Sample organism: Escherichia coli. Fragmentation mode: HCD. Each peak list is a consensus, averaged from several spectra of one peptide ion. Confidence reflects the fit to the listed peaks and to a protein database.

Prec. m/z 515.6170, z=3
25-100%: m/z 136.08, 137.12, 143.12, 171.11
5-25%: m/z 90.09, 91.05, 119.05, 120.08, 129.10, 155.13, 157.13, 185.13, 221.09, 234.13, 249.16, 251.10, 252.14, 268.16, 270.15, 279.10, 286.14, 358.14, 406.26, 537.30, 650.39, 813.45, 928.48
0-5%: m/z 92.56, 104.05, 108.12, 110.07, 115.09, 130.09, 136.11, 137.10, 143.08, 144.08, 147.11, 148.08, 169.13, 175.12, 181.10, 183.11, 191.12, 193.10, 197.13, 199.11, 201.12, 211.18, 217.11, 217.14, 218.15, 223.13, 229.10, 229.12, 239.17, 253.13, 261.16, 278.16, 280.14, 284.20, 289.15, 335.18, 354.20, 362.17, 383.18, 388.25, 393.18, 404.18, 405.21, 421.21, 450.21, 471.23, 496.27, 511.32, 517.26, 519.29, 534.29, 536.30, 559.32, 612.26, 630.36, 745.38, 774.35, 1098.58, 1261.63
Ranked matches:
1) VALYGIDYLMK[Label:13C(6)15N(2)]DK[Label:13C(6)15N(2)] - 0.99
Modifications: a heavy SILAC label on K11 and a heavy SILAC label on K13
Elemental formula: C59[13C]12H113N11[15N]4O20S
Monoisotopic mass: 1543.8291 Da
Matched intensity: 71%
Residues whose order the peaks leave open: V1-A2, G5-I6
Peak assignments: imm(M) = 104.05, imm(Y) = 136.08, y1-H2O = 137.12, a2 = 143.12, y1 = 155.13, internal AL-CO = 157.13, b2 = 171.11, internal AL = 185.13, internal YG-CO = 193.10, internal ID-CO = 201.12, internal YG = 221.09, internal ID = 229.12, internal DY-CO = 251.10, y2-H2O = 252.14, y2-NH3 = 253.13, internal MK[Label:13C(6)15N(2)] = 268.16, y2 = 270.15, internal DY = 279.10, b3 = 284.20, internal GID = 286.14, internal MK[Label:13C(6)15N(2)]D = 383.18, y3-H2O = 388.25, internal ALYG = 405.21, y3 = 406.26, internal LMK[Label:13C(6)15N(2)]D = 496.27, y4-H2O = 519.29, y4 = 537.30, y5 = 650.39, y6 = 813.45, y7 = 928.48, y9 = 1098.58, y10 = 1261.63